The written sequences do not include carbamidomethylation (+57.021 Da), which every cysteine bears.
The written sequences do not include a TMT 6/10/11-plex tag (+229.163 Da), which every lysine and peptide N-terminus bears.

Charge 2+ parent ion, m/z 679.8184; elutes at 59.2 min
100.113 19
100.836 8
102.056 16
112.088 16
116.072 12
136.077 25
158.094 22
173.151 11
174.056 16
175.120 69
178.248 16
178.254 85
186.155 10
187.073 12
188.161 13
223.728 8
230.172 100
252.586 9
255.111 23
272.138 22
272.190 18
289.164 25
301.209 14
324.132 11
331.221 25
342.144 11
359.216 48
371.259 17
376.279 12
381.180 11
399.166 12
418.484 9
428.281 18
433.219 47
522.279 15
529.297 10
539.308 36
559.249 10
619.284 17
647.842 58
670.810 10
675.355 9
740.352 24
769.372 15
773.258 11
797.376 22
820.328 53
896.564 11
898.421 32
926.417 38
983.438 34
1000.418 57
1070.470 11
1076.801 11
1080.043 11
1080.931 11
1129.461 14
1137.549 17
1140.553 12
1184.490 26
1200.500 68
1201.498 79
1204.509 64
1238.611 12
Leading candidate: EYW[Dioxidation]GEGSNR
Conf.: 0.90
Formula: C55[13C]4H84N15[15N]O21 | Monoisotopic mass: 1357.6101 Da | Mass error: +8.9 ppm | Share of listed intensity explained: 47% | Backbone bonds with an ion: 8 of 8 | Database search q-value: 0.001 | Source protein: IMP dehydrogenase (Dhaf_3214, B8G1I1) | Position in protein: 404-412 | Precursor neutral mass: 1357.622 Da | Order not fixed by the main ion series: none
Fragment ions: 102.056 -> imm. E, 112.088 -> imm. R-NH3, 136.077 -> imm. Y, 158.094 -> y1-NH3, 175.120 -> y1, 230.172 -> cleaved tag, 272.138 -> y2-NH3, 289.164 -> y2, 331.221 -> a1, 359.216 -> b1, 433.219 -> y4, 522.279 -> b2, 619.284 -> y6, 670.810 -> precursor-H2O++, 740.352 -> b3, 769.372 -> a4, 797.376 -> b4, 820.328 -> y7-NH3, 898.421 -> a5, 926.417 -> b5, 983.438 -> b6, 1000.418 -> y8, 1070.470 -> b7

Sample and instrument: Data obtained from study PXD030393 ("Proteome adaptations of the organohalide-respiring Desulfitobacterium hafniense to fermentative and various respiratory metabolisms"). Sample from Desulfitobacterium hafniense DCB-2. Experimental condition: strain: DCB-2; material: cells; extract: OFF-Gel peptide fraction; fraction: 02. Cleaved with trypsin. Instrument used: Orbitrap Fusion Lumos. Fragmentation used: HCD.